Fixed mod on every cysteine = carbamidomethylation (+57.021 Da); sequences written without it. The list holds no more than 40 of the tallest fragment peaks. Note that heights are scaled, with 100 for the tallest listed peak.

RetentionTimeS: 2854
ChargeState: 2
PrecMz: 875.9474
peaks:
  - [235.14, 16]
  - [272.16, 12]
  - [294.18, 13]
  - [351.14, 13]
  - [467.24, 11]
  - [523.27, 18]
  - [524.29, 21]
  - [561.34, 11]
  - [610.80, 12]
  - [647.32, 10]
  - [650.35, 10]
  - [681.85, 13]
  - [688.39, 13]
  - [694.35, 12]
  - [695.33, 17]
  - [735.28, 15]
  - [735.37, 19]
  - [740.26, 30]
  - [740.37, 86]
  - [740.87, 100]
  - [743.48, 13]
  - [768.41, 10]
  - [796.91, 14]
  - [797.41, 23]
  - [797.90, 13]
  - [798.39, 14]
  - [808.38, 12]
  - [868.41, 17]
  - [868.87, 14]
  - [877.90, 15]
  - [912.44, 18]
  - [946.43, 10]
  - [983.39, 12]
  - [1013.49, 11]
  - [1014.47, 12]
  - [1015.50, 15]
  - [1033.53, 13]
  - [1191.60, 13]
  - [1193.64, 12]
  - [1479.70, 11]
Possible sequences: {"SALPAGQLTSLSEYASR": "strong, 85%"}
Modified residues: none
Theoretical neutral mass: 1749.8897 Da
Bonds covered: 2 of 16
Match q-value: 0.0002
Neutral mass: 1749.880 Da
Fragment ions:
- 740.37: y14^2
- 796.91: y15^2
- 272.16: b3
- 808.38: y7-NH3
- 647.32: y12-H2O^2
- 740.87: y14^2 iso1
- 797.41: y15^2 iso1

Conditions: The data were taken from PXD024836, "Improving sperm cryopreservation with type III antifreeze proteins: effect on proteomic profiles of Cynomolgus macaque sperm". The sample: organism: Macaca fascicularis; material: sperm. Proteins were subjected to digestion with trypsin. Instrument of acquisition: timsTOF Pro.